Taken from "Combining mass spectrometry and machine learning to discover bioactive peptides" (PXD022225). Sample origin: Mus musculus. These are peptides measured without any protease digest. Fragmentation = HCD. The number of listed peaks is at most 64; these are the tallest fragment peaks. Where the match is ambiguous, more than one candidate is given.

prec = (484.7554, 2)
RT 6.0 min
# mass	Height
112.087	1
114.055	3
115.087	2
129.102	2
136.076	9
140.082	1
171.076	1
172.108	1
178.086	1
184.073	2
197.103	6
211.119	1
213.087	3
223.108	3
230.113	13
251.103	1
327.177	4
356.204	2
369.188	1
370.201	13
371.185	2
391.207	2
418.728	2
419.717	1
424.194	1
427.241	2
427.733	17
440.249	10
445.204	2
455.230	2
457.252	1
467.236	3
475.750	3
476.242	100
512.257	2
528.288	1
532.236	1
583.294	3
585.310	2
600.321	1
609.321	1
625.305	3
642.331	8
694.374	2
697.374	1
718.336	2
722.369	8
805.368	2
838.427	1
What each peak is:
* 112.09 = R-NH3 immonium
* 114.06 = b1
* 171.08 = b2
* 213.09 = y2-NH3
* 230.11 = y2
* 327.18 = b3
* 356.20 = int GAAR
* 369.19 = y3-NH3
* 370.20 = b8++
* 391.21 = y8-NH3++
* 418.73 = b9++
* 419.72 = y9-NH3++
* 424.19 = b5-NH3
* 457.25 = y4
* 475.75 = prec-H2O++
* 476.24 = prec-NH3++
* 512.26 = b6
* 528.29 = y5
* 583.29 = b7
* 585.31 = y6
* 625.31 = y7-NH3
* 642.33 = y7
* 722.37 = b8-NH3
* 838.43 = y9-NH3
Match: [Acetyl]-AGRGGAARPN [0.99]
PTMs: acetylation on the N-terminus; Molecular formula: C38H65N17O13; Monoisotopic mass: 967.4948 Da; Error: +1.5 ppm; Share of listed intensity explained: 70%; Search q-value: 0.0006; Protein: Ras-related protein Rab-5C (Rab5c, P35278); Protein positions: 2-11; Organism: Mus musculus; Measured neutral mass: 967.496 Da